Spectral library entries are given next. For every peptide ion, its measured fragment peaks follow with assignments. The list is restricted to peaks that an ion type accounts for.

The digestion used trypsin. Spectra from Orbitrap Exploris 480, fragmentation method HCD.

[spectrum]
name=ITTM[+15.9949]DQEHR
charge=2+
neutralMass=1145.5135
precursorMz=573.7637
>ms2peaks
{175.119, 699} y1
{187.144, 830} a2
{197.129, 173} b2-H2O
{215.139, 455} b2
{312.178, 455} y2
{384.176, 206} y6-CH4SO²⁺
{416.175, 304} y6²⁺
{434.699, 317} y7-CH4SO²⁺
{441.221, 172} y3
{457.693, 321} y7-H2O²⁺
{466.699, 894} y7²⁺
{485.223, 470} y8-CH4SO²⁺
{517.223, 999} y8²⁺
{541.765, 312} precursor-CH4SO²⁺
{569.280, 390} y4
{684.305, 666} y5
{767.345, 334} y6-CH4SO
{831.339, 529} y6
{868.391, 712} y7-CH4SO
{932.389, 750} y7
{969.442, 288} y8-CH4SO
{1033.437, 352} y8
Reliability: almost certain

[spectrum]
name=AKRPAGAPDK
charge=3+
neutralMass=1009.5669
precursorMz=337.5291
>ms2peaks
{129.102, 999} y1-H2O
{130.086, 445} y1-NH3
{147.113, 464} y1
{180.100, 107} y3²⁺
{262.139, 122} y2
{326.698, 218} b7²⁺
{359.193, 384} y3
{406.225, 459} y8²⁺
{432.738, 148} b9²⁺
{470.274, 593} y9²⁺
{581.352, 272} b6
{624.394, 142} a7
{652.389, 407} b7
Reliability: almost certain